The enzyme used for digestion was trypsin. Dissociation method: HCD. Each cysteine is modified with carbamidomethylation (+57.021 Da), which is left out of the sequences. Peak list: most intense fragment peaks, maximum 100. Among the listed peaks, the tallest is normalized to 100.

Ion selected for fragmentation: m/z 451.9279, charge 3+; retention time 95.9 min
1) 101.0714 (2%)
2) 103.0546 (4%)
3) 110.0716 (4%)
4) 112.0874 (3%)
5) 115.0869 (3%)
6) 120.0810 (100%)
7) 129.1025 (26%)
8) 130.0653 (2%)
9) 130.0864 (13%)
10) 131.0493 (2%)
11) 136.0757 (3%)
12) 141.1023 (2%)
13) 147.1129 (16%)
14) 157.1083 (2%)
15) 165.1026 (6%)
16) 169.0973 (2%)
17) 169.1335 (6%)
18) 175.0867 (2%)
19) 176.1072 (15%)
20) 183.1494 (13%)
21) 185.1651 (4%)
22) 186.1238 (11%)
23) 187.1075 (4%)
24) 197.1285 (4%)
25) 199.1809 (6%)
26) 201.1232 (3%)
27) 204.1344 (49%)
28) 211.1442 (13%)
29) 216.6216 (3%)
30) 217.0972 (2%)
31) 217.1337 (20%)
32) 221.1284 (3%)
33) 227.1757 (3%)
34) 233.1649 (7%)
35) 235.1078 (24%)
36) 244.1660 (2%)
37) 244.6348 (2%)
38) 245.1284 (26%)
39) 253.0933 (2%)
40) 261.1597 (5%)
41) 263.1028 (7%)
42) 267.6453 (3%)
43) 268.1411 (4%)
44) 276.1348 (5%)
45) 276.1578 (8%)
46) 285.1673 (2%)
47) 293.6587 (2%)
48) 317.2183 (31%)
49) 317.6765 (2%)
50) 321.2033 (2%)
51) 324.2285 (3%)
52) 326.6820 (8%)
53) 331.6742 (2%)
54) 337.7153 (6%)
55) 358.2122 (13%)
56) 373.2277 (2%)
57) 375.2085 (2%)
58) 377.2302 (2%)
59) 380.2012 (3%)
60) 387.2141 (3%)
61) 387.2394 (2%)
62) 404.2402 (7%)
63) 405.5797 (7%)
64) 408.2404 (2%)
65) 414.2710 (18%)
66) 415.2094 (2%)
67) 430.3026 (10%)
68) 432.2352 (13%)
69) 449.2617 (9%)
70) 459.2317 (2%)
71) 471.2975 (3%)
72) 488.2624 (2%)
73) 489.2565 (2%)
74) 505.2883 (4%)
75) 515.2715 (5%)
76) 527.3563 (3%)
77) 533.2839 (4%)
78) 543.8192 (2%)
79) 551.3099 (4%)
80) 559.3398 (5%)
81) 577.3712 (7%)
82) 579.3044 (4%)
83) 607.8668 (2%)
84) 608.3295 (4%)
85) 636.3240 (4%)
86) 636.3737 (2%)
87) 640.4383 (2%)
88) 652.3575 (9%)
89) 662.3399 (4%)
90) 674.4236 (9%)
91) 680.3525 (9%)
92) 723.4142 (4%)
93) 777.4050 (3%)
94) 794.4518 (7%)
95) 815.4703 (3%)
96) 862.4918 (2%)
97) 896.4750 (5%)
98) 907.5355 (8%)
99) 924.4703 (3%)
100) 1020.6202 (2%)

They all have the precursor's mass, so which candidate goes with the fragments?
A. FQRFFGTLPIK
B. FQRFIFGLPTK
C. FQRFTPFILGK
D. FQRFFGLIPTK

Choose C, FQRFTPFILGK.

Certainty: confident, 99%
Assigned peaks: 120.0810 (imm(F)), 204.1344 (y(2)+), 317.2183 (y(3)+), 129.1025 (y(1)-H2O+), 245.1284 (int. PF), 217.1337 (int. PF-CO), 147.1129 (y(1)+), 432.2352 (b(3)+), 358.2122 (int. PFI), 130.0864 (y(1)-NH3+), 186.1238 (y(2)-H2O+), 430.3026 (y(4)+), 680.3525 (b(5)+), 652.3575 (a(5)+), 674.4236 (y(6)+), 577.3712 (y(5)+), 404.2402 (a(3)+), 233.1649 (int. FI-CO), 337.7153 (y(6)++), 199.1809 (int. IL-CO), 261.1597 (int. FI), 896.4750 (a(7)+), 276.1348 (b(2)+), 662.3399 (b(5)-H2O+), 533.2839 (int. QRFT), 551.3099 (a(4)+), 187.1075 (y(2)-NH3+), 579.3044 (b(4)+), 924.4703 (b(7)+), 777.4050 (b(6)+), 380.2012 (b(6)-H2O++), 112.0874 (imm(R-NH3)), 471.2975 (int. PFIL), 227.1757 (int. IL), 216.6216 (b(3)++), 285.1673 (int. QR), 101.0714 (imm(Q)), 331.6742 (b(5)-H2O++), 415.2094 (b(3)-NH3+)